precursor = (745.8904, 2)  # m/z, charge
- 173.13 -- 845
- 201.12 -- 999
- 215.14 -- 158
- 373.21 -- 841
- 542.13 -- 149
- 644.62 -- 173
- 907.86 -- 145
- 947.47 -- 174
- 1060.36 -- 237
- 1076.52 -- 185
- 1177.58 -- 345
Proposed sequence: SLLTELEAFNPEK, 90%
Modifications: none | Chemical formula: C67H107N15O23 | Calculated mass: 1489.7664 Da | Precursor mass error: -0.1 ppm | Intensity explained: 83% | Backbone bonds with an ion: 5 of 12 | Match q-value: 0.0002 | Source protein: 2O16 (2O16, G5EC67) | Location: 157-169 | Protein's organism: Caenorhabditis elegans | Measured neutral mass: 1489.766 Da | Residues the ladder does not order: S1-L2, L6-N10, P11-K13
Peak annotations: 173.13 (a2) | 201.12 (b2) | 215.14 (internal-LT) | 373.21 (y3) | 947.47 (y8) | 1076.52 (y9) | 1177.58 (y10)

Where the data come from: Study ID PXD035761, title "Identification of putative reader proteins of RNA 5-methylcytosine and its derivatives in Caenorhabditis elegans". The sample comes from Caenorhabditis elegans. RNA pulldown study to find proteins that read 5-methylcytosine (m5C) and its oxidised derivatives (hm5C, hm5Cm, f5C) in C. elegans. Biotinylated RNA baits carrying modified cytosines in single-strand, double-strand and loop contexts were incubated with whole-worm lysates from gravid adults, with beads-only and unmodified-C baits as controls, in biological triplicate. Sample conditions: material: whole worm lysate, RNA bait pulldown; time: gravid adult; medium: NGM plates with E. coli HB101. The protein sample was treated with trypsin for digestion. Mass spectrometer used: Q Exactive. The peak lists were processed by MaxQuant, which moves fragments of known charge to their 1+ m/z.